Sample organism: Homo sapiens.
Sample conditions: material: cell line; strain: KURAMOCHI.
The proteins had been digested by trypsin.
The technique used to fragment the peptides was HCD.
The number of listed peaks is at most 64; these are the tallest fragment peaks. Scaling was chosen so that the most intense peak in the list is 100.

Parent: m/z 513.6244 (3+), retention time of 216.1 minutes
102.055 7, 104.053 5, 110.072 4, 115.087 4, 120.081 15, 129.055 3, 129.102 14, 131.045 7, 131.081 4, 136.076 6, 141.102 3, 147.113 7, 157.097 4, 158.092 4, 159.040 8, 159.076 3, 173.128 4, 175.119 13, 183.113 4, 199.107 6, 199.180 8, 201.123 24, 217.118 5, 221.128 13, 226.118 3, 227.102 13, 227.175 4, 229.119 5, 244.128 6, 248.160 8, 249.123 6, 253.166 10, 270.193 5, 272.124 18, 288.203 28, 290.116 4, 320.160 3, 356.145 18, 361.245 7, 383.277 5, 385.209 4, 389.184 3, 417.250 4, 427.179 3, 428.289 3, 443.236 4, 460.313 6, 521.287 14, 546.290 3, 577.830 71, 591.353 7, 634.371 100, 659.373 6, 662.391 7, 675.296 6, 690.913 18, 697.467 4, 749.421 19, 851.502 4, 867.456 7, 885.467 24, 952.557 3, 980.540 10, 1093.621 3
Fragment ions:
- 175.119: y(1)
- 288.203: y(2)
- 417.250: y(3)
- 546.290: y(4)
- 659.373: y(5)
- 885.467: y(7)
- 443.236: y(7)(2+)
- 521.287: y(8)(2+)
- 577.830: y(9)(2+)
- 634.371: y(10)(2+)
- 690.913: y(11)(2+)
- 159.040: b(1)
- 272.124: b(2)
- 385.209: b(3)
- 158.092: y(1)-NH3
- 270.193: y(2)-H2O
- 867.456: y(7)-H2O
- 131.045: a(1)
- 244.128: a(2)
- 199.107: PE-CO internal
- 199.180: IL-CO internal
- 227.102: PE internal
- 227.175: IL internal
- 383.277: LLR internal
- 102.055: imm(E)
Peptide candidates:
1. (+43.01)-DILLRPELEELR	very strong
PTMs: carbamylation on the N-terminus; Elemental formula: C67H115N19O22; Explained intensity: 59%; Bonds covered: 10 of 11; Taxon: Homo sapiens